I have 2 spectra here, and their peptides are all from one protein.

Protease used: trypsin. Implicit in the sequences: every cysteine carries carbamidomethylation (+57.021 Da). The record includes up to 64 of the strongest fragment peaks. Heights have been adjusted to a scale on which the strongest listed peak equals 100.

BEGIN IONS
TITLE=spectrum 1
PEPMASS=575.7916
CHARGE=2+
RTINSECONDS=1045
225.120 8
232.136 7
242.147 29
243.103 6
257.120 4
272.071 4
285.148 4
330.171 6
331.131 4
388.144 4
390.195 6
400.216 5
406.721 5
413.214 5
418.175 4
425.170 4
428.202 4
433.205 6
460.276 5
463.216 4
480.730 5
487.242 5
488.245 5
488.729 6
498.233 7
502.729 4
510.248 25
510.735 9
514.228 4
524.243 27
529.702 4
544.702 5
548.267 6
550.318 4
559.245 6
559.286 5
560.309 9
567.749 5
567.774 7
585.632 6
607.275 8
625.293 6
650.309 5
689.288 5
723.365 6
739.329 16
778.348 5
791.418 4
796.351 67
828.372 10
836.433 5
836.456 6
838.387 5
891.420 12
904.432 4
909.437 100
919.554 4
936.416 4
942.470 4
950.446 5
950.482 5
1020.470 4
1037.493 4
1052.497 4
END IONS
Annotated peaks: 232.136 is y2 +GR | 524.243 is y4 +YE | 625.293 is y5 +T | 739.329 is y6 +N | 796.351 is y7 +G | 909.437 is y8 +I | 1037.493 is y9 +Q | 242.147 is b2 +IQ | 607.275 is y5-H2O | 778.348 is y7-H2O | 891.420 is y8-H2O | 1020.470 is y9-NH3 | 510.248 is y9-H2O^2 | 510.735 is y9-NH3^2 | 225.120 is b2-NH3 | 413.214 is int(QIGN)
Interpretation: IQIGNTYEGR [confident]

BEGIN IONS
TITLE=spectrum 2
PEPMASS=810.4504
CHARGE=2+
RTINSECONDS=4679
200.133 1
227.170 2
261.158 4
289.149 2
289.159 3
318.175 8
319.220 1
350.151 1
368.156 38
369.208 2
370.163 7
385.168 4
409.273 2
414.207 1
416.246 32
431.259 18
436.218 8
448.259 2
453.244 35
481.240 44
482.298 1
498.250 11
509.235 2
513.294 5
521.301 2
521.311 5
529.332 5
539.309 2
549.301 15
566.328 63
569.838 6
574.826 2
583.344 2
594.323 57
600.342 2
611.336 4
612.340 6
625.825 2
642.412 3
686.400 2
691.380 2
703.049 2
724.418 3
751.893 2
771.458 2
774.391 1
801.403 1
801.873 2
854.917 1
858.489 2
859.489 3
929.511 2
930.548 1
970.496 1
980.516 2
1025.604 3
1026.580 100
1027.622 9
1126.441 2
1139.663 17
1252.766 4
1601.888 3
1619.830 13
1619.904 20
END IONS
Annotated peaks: 416.246 is y4 | 529.332 is y5 +I | 642.412 is y6 +I | 771.458 is y7 +Q(deam) | 858.489 is y8 +S | 929.511 is y9 +A | 1026.580 is y10 +P | 1139.663 is y11 +L | 1252.766 is y12 +L | 368.156 is b3 +YGF | 481.240 is b4 +L | 594.323 is b5 +L | 691.380 is b6 +P | 350.151 is b3-H2O | 453.244 is a4 | 566.328 is a5 | 1619.904 is p | 261.158 is int(FL) | 369.208 is int(LPAS) | 385.168 is int(PASQ(deam)) | 498.250 is int(PASQ(deam)I) | 611.336 is int(PASQ(deam)II)
Interpretation: YGFLLPASQ(deam)IIPTAK [confident]

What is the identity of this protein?
Carboxypeptidase A1 (CPA1, P15085, Homo sapiens).

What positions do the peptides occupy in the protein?
IQIGNTYEGR (146-155), YGFLLPASQIIPTAK (387-401).

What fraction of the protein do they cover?
6% of the protein: 25 of 419 residues.